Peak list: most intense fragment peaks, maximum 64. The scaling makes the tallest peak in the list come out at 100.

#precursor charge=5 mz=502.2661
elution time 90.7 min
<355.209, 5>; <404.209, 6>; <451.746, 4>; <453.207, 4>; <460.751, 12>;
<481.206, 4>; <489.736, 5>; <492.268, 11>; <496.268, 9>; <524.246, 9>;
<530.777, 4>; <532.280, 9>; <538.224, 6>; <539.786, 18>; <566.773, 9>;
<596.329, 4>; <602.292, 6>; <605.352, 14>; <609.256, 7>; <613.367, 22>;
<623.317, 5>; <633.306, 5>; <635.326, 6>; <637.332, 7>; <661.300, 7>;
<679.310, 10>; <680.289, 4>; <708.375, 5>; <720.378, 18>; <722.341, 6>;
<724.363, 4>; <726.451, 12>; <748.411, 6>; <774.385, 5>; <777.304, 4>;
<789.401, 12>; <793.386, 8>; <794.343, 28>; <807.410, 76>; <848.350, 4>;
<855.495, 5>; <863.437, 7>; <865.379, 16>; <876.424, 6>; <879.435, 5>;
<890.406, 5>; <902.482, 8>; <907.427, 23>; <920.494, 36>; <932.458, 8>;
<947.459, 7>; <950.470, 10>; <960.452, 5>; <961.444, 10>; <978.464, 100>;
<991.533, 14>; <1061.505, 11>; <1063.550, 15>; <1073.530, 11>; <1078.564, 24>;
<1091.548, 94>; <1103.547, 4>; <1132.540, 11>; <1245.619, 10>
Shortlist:
1. LANAAGHLDDLPGALSALSDLHAHK: 99%
Chemical formula: C109H175N33O35
Theoretical neutral mass: 2506.2928 Da
Bonds covered: 15 of 24
Specificity: one end was not made by the enzyme
Fragment assignments:
mz,ion
978.46,b10
1091.55,b11
807.41,y7
920.49,y8
1078.56,y10
539.79,y10^2+
720.38,y6
1063.55,a11
991.53,y9
605.35,y5
460.75,y8^2+
789.40,y7-H2O
492.27,y4
1073.53,b11-H2O
1245.62,b13
961.44,b10-NH3
950.47,a10
496.27,y9^2+
902.48,y8-H2O
863.44,b9
404.21,y7^2+
635.33,b7
748.41,b8
623.32,b13^2+
489.74,b10^2+
355.21,y3
960.45,b10-H2O
451.75,y8-H2O^2+
530.78,y10-H2O^2+
596.33,y11^2+
481.21,internal-HLDD
453.21,internal-SDLH

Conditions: Sample: Mus musculus. The sample: strain: CBB6F1; material: mandible (dentary); genotype: wild type; treatment: post-mortem at 21 °C; time: 24 h post-mortem. The peptides result from digestion with trypsin. Instrument = Q Exactive.